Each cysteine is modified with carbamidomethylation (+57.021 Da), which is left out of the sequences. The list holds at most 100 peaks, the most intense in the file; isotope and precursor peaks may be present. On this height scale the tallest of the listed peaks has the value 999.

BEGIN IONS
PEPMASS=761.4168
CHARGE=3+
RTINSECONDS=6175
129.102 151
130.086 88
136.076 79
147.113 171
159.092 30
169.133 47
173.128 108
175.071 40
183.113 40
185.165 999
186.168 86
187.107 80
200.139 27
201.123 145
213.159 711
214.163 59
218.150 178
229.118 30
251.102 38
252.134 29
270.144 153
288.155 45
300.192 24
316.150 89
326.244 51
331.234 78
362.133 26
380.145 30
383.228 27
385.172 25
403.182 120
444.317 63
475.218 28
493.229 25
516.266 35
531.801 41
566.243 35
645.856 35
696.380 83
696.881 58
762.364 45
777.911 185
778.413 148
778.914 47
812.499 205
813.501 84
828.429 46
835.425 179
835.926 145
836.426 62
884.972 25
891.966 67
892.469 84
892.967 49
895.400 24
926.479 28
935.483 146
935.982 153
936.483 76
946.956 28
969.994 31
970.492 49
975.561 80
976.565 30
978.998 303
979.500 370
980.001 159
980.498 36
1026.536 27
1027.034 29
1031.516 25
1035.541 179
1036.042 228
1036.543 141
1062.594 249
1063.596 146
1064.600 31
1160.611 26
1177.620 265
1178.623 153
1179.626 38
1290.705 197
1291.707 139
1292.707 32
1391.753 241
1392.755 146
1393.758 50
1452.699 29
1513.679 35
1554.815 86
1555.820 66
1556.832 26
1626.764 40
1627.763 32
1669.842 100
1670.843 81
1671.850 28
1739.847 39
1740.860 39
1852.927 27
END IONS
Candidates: {"LVISSLDYTLDSYPRDILAK": "99%"}
Modifications: none
Formula: C104H168N24O33
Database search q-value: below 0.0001
Organism: Trichoplusia ni
Neutral mass: 2281.229 Da
Order taken from the database: L1-V2, P14-D16
Peak labels:
147.113 → y1+ +K
218.150 → y2+ +A
331.234 → y3+ +L
444.317 → y4+ +I
812.499 → y7+ +PRD
975.561 → y8+ +Y
1062.594 → y9+ +S
531.801 → y9++
1177.620 → y10+ +D
1290.705 → y11+ +L
645.856 → y11++
1391.753 → y12+ +T
696.380 → y12++
1554.815 → y13+ +Y
777.911 → y13++
1669.842 → y14+ +D
835.425 → y14++
891.966 → y15++ +L
935.483 → y16++ +S
978.998 → y17++ +S
1035.541 → y18++ +I
213.159 → b2+ +LV
326.244 → b3+ +I
129.102 → y1-H2O+
130.086 → y1-NH3+
200.139 → y2-H2O+
201.123 → y2-NH3+
1852.927 → y16-NH3+
926.479 → y16-H2O++
969.994 → y17-H2O++
970.492 → y17-NH3++
1026.536 → y18-H2O++
185.165 → a2+
175.071 → internal-SS
229.118 → internal-LD
251.102 → internal-SY
270.144 → internal-ISS-H2O
288.155 → internal-ISS
300.192 → internal-VIS
316.150 → internal-SLD
362.133 → internal-DYT-H2O
380.145 → internal-DYT
403.182 → internal-SSLD
493.229 → internal-LDYT
136.076 → immonium Y
186.168 → a2+ 13C
214.163 → b2+ 13C
696.881 → y12++ 13C
778.413 → y13++ 13C
778.914 → y13++ 13C2
813.501 → y7+ 13C
835.926 → y14++ 13C
836.426 → y14++ 13C2
892.469 → y15++ 13C
892.967 → y15++ 13C2
935.982 → y16++ 13C
936.483 → y16++ 13C2
976.565 → y8+ 13C
979.500 → y17++ 13C
980.001 → y17++ 13C2
980.498 → y17++ 13C3
1027.034 → y18-H2O++ 13C
1036.042 → y18++ 13C
1036.543 → y18++ 13C2
1063.596 → y9+ 13C
1064.600 → y9+ 13C2
1178.623 → y10+ 13C
1179.626 → y10+ 13C2
1291.707 → y11+ 13C
1292.707 → y11+ 13C2
1392.755 → y12+ 13C
1393.758 → y12+ 13C2
1555.820 → y13+ 13C
1556.832 → y13+ 13C2
1670.843 → y14+ 13C
1671.850 → y14+ 13C2

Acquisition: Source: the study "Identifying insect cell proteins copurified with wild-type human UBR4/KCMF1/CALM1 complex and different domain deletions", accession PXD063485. The biological material was derived from Trichoplusia ni. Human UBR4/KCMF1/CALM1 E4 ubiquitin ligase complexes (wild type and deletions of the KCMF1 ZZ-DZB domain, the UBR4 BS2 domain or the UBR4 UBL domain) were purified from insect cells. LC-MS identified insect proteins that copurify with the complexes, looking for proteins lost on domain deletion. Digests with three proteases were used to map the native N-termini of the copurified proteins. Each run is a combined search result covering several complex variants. The sample: strain: High Five cells; material: purified recombinant human UBR4/KCMF1/CALM1 complex with copurified insect proteins; extract: HisTrap affinity and size-exclusion purification. Cleaved with trypsin. Acquired on Orbitrap Exploris 480 with HCD.